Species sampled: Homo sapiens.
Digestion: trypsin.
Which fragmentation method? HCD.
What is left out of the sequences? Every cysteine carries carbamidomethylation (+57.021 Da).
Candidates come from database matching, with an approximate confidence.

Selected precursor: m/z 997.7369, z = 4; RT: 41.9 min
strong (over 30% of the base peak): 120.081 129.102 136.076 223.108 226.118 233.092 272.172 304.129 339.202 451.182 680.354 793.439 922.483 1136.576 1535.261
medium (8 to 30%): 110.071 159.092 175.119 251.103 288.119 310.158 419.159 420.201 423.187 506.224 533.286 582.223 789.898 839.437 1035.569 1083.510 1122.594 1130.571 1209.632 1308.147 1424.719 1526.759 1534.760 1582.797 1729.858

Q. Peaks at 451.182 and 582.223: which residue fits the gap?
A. Delta = 131.041; match: methionine (M) (residue mass 131.040).

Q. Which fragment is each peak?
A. y1 (175.12); y3 (420.20); y4 (533.29); y5 (680.35); y6 (793.44); y7 (922.48); y8 (1035.57); y9 (1122.59); y10 (1209.63); y12 (1424.72); y14 (1582.80); y15 (1729.86); y23²⁺ (1308.15); y27²⁺ (1534.76); b2 (251.10); b4 (451.18); b5 (582.22); b2-H2O (233.09); b3-H2O (304.13); a2 (223.11); a4 (423.19); internal PQ (226.12); internal SAE (288.12); internal PQL (339.20); internal SAEM (419.16); H immonium (110.07); F immonium (120.08); Y immonium (136.08); y27²⁺ iso1 (1535.26)

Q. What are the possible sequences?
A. {"YSAEMPQLPQDLKGETFSHVFGTNTSSLELFLMNR": 0.99}